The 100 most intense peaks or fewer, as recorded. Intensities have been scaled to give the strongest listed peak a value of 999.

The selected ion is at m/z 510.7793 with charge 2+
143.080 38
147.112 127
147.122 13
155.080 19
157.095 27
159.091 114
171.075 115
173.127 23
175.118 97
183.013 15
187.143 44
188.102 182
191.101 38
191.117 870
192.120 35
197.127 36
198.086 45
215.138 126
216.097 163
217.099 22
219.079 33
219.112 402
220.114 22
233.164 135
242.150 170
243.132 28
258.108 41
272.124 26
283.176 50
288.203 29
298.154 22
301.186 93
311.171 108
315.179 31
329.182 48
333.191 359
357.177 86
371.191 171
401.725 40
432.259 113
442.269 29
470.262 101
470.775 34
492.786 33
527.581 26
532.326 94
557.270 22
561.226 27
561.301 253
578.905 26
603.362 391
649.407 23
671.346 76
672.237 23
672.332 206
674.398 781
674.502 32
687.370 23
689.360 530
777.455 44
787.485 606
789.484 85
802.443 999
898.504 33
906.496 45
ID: AFLQEVWK
Conf.: firm
Modifications: none
Formula: C50H73N11O12
Source protein: Valine--tRNA ligase (VARS1, P26640)
Location: 411-418
Measured neutral mass: 1019.544 Da
Termini: one end was not made by the enzyme
Order not fixed by the main ion series: A1-F2
Matched peaks: y6+ = 802.443; a2+ = 191.117; y5+ = 689.360; b2+ = 219.112; y2+ = 333.191; y4+ = 561.301; y5-NH3+ = 672.332; internal-LQE = 371.191; internal-LQ = 242.150; y1+ = 147.112; imm. W = 159.091; y3+ = 432.259; internal-LQEV = 470.262; internal-QEV = 357.177; internal-QE = 258.108; y6++ = 401.725; a2+ isotope = 192.120; y2-H2O+ = 315.179; b2+ isotope = 220.114

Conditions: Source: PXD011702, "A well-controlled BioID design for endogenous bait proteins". Sample organism: Homo sapiens. Sample details: strain: HCT116; material: cells; treatment: doxorubicin and biotin; dose: doxorubicin 1 µM; biotin 50 µM; time: 24 h; medium: McCoy's 5A with dialyzed FBS; extract: streptavidin enrichment of biotinylated proteins. The proteins had been digested by trypsin. Data acquired on Q Exactive. The software merged each recognised isotope cluster into one peak at charge 1.